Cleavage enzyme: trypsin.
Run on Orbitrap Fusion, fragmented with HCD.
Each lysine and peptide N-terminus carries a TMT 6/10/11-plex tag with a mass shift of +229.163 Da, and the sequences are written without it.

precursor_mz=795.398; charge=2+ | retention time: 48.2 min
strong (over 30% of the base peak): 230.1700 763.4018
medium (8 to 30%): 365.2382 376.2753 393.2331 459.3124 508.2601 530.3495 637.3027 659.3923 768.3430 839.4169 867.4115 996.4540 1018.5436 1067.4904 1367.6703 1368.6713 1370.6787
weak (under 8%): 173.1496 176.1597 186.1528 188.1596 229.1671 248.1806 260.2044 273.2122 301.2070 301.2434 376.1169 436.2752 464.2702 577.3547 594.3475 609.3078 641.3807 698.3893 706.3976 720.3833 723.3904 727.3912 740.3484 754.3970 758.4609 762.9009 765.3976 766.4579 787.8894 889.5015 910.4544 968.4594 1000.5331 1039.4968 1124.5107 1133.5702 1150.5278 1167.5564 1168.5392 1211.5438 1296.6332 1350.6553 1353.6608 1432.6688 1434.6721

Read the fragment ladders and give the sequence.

The 2+ precursor at m/z 795.398 corresponds to a neutral mass of 1588.781 Da.

The y ladder begins at 19.018 (water plus a proton) and is read from the C-terminus:
y1 376.2753: +357.2575 = K(+229.16)
y3 594.3475: +218.0722 = possibly A + M(+15.99), or M + S (order not shown)
y4 723.3904: +129.0429 = E
Delta mass, final y ion to intact peptide (MH+): 866.40 = a gap (residues unknown)

b series, N-terminal end first, starting from the mass of a proton (1.007):
b1 393.2331: +392.2258 = Y with the terminal +229.16
b2 508.2601: +115.0270 = D
b3 637.3027: +129.0426 = E
b4 768.3430: +131.0403 = M
b5 867.4115: +99.0685 = V
b6 996.4540: +129.0425 = E
b7 1067.4904: +71.0364 = A
(MH+ - H2O) less the final b ion: 504.29 = possibly K(+229.16) + M(+15.99) (order not shown)

b 1067.4904 plus y 376.2753 differs from the neutral mass plus two protons by 147.03 = M(+15.99)

Spectrum assigned to YDEMVEAM[Oxidation]K (calc. 1588.788 Da).

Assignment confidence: high
Annotation: 763.4018: precursor-CH4SO^2+ | 230.1700: tag ion | 508.2601: b2 | 768.3430: b4 | 637.3027: b3 | 996.4540: b6 | 867.4115: b5 | 376.2753: y1 | 530.3495: y3-CH4SO | 659.3923: y4-CH4SO | 1067.4904: b7 | 459.3124: y2-CH4SO | 365.2382: a1 | 393.2331: b1 | 839.4169: a5 | 1018.5436: y7-CH4SO | 609.3078: a3 | 889.5015: y6-CH4SO | 758.4609: y5-CH4SO | 1133.5702: y8-CH4SO | 740.3484: a4 | 968.4594: a6 | 1150.5278: b8-CH4SO | 594.3475: y3 | 723.3904: y4 | 1039.4968: a7 | 376.1169: internal-DEM